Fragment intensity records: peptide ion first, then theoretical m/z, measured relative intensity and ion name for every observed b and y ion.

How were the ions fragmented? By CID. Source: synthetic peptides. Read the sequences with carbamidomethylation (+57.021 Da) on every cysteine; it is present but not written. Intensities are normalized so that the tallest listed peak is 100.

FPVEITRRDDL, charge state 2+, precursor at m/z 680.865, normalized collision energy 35
245.13 [1] <b2>
344.20 [1] <b3>
444.75 [2] <y7++>
473.24 [3] <b4>
500.29 [4] <b8++>
509.27 [7] <y8++>
518.26 [3] <y4>
557.80 [38] <b9++>
558.80 [3] <y9++>
586.32 [2] <b5>
607.33 [11] <y10++>
615.32 [100] <b10++>
843.47 [1] <b7>
888.49 [1] <y7>

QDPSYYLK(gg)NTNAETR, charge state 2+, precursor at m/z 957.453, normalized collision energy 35
276.17 [5] <y2>
405.21 [5] <y3>
476.25 [6] <y4>
580.80 [1] <y9++>
590.29 [11] <y5>
591.24 [4] <b5>
662.34 [6] <y10++>
691.34 [13] <y6>
743.87 [9] <y11++>
754.30 [4] <b6>
755.35 [2] <b12++>
787.38 [1] <y12++>
805.38 [37] <y7>
819.87 [3] <b13++>
835.91 [100] <y13++>
867.39 [8] <b7>
893.42 [8] <y14++>
1047.52 [24] <y8>
1109.53 [6] <b8>
1160.60 [19] <y9>
1223.57 [1] <b9>
1323.67 [20] <y10>
1324.62 [15] <b10>
1486.73 [2] <y11>
1509.70 [1] <b12>
1638.74 [2] <b13>
1670.81 [2] <y13>
1739.79 [1] <b14>

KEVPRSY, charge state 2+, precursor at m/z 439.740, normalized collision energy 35
258.14 [6] <b2>
261.64 [2] <y4++>
269.11 [1] <y2>
305.69 [2] <b5++>
311.17 [1] <y5++>
349.20 [7] <b6++>
357.21 [16] <b3>
425.21 [2] <y3>
522.27 [64] <y4>
621.34 [68] <y5>
750.38 [100] <y6>

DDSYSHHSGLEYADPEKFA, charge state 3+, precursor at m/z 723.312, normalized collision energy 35
231.06 [1] <b2>
237.12 [4] <y2>
296.16 [2] <y5++>
318.09 [1] <b3>
353.13 [1] <b6++>
365.22 [6] <y3>
421.66 [2] <b7++>
465.17 [4] <b8++>
470.72 [5] <y8++>
493.68 [2] <b9++>
494.26 [5] <y4>
535.25 [5] <y9++>
550.23 [10] <b10++>
568.19 [4] <b5>
591.31 [51] <y5>
614.75 [59] <b11++>
620.30 [10] <y11++>
663.81 [6] <y12++>
696.28 [43] <b12++>
705.25 [46] <b6>
706.34 [46] <y6>
731.80 [6] <b13++>
732.34 [6] <y13++>
777.38 [12] <y7>
789.31 [100] <b14++>
800.87 [2] <y14++>
837.84 [2] <b15++>
842.31 [12] <b7>
844.39 [10] <y15++>
902.36 [27] <b16++>
925.92 [5] <y16++>
929.34 [4] <b8>
940.44 [15] <y8>
966.41 [46] <b17++>
969.44 [9] <y17++>
986.36 [5] <b9>
1026.95 [2] <y18++>
1039.94 [10] <b18++>
1069.48 [4] <y9>
1099.44 [14] <b10>
1228.49 [16] <b11>
1577.61 [5] <b14>

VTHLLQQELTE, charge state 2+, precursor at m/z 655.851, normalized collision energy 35
249.11 [33] <y2>
338.18 [4] <b3>
362.19 [7] <y3>
410.74 [3] <b7++>
451.27 [6] <b4>
475.26 [11] <b8++>
491.23 [10] <y4>
531.80 [30] <b9++>
555.79 [5] <y9++>
564.35 [32] <b5>
582.32 [97] <b10++>
606.32 [12] <y10++>
619.29 [21] <y5>
692.41 [22] <b6>
747.35 [22] <y6>
820.47 [23] <b7>
860.44 [10] <y7>
949.51 [28] <b8>
973.52 [3] <y8>
1062.59 [100] <b9>
1110.58 [1] <y9>
1163.64 [18] <b10>

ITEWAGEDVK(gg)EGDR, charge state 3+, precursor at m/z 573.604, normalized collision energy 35
175.12 [3] <y1>
215.14 [13] <b2>
290.15 [1] <y2>
344.18 [2] <b3>
347.17 [10] <y3>
359.68 [13] <y5++>
409.21 [12] <y6++>
466.73 [9] <y7++>
476.21 [19] <y4>
530.26 [8] <b4>
531.25 [4] <y8++>
559.76 [37] <y9++>
595.28 [23] <y10++>
601.30 [6] <b5>
622.30 [3] <b10++>
658.32 [2] <b6>
686.82 [3] <b11++>
688.32 [44] <y11++>
715.33 [1] <b12++>
718.35 [12] <y5>
752.84 [100] <y12++>
772.85 [3] <b13++>
787.36 [4] <b7>
803.36 [42] <y13++>
817.42 [3] <y6>
902.39 [4] <b8>
932.44 [4] <y7>
1001.46 [2] <b9>
1118.51 [2] <y9>
1189.54 [2] <y10>

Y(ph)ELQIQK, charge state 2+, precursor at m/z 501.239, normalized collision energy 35
147.11 [8] <y1>
275.17 [22] <y2>
373.08 [84] <b2>
388.26 [40] <y3>
486.16 [22] <b3>
516.31 [39] <y4>
614.22 [29] <b4>
629.40 [100] <y5>
727.31 [37] <b5>
758.44 [4] <y6>
855.36 [70] <b6>

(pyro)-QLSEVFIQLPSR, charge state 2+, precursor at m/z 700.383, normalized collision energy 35
262.15 [1] <y2>
312.16 [3] <b3>
359.20 [88] <y3>
441.20 [20] <b4>
472.29 [93] <y4>
480.29 [1] <y8++>
540.27 [58] <b5>
544.81 [2] <y9++>
588.32 [5] <y10++>
600.35 [96] <y5>
687.33 [56] <b6>
713.43 [57] <y6>
800.42 [100] <b7>
860.50 [86] <y7>
928.48 [23] <b8>
959.57 [12] <y8>
1041.56 [92] <b9>
1138.61 [1] <b10>

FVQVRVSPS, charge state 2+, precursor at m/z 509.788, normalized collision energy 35
203.10 [46] <y2>
247.14 [20] <b2>
290.13 [9] <y3>
375.20 [15] <b3>
386.72 [25] <y7++>
389.20 [4] <y4>
408.74 [8] <b7++>
436.25 [4] <y8++>
457.27 [50] <b8++>
474.27 [7] <b4>
545.30 [17] <y5>
630.37 [13] <b5>
644.37 [29] <y6>
729.44 [19] <b6>
772.43 [76] <y7>
816.47 [100] <b7>
871.50 [1] <y8>
913.53 [3] <b8>

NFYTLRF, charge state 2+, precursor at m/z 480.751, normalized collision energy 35
166.09 [30] <y1>
262.12 [34] <b2>
322.19 [6] <y2>
350.19 [2] <y5++>
398.21 [64] <b6++>
423.73 [27] <y6++>
425.18 [31] <b3>
435.27 [26] <y3>
526.23 [4] <b4>
536.32 [38] <y4>
699.38 [100] <y5>
795.41 [44] <b6>
846.45 [2] <y6>

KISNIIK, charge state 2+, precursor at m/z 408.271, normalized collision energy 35
147.11 [18] <y1>
242.19 [5] <b2>
260.20 [5] <y2>
373.28 [5] <y3>
556.35 [14] <b5>
574.36 [82] <y5>
669.43 [36] <b6>
687.44 [100] <y6>

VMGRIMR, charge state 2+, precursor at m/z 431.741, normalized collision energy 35
175.12 [75] <y1>
231.12 [16] <b2>
279.17 [4] <b5++>
288.14 [8] <b3>
306.16 [20] <y2>
316.69 [29] <y5++>
344.69 [2] <b6++>
382.21 [47] <y6++>
419.24 [35] <y3>
444.24 [25] <b4>
557.32 [16] <b5>
575.34 [4] <y4>
632.37 [22] <y5>
688.36 [100] <b6>
763.41 [4] <y6>